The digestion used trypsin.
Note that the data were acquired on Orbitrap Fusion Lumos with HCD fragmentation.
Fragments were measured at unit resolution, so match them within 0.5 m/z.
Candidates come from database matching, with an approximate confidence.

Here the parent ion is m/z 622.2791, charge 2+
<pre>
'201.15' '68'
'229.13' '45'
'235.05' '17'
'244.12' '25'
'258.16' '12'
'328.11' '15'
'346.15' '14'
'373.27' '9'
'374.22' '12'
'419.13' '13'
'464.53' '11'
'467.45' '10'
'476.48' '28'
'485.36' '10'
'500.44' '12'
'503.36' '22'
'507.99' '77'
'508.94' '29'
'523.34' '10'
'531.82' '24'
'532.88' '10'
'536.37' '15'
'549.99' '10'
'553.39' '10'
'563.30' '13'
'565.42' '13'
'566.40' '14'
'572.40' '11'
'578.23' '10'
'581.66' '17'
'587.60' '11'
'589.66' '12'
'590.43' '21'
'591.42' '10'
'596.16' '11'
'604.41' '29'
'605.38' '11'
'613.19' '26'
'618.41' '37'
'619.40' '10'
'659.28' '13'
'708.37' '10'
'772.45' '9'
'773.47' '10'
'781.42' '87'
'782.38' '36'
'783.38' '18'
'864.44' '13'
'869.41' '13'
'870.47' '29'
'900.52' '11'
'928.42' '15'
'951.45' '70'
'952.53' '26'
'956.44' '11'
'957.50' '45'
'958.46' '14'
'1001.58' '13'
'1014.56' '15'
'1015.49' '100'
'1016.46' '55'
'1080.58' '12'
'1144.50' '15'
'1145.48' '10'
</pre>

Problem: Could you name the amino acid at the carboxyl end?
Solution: Lysine [K].

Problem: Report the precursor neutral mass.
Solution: Neutral mass = 2 × (m/z − 1.00728) = 1242.544 Da.

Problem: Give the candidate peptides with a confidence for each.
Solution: VESM[Oxidation]YDEQVK - secure

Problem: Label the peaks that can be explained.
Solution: 374.22 y3; 503.36 y4; 618.41 y5; 781.42 y6; 928.42 y7; 1015.49 y8; 1144.50 y9; 229.13 b2; 870.47 b7; 485.36 y4-H2O; 201.15 a2; 613.19 parent-H2O^2; 619.40 y5 iso1; 782.38 y6 iso1; 1016.46 y8 iso1; 1145.48 y9 iso1

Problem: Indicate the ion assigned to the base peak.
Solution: The peak at m/z 1015.49 is the ion y8, which here means the last 8 residues (SMYDEQVK), charge 1+.

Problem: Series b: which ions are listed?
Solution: b2 and b7.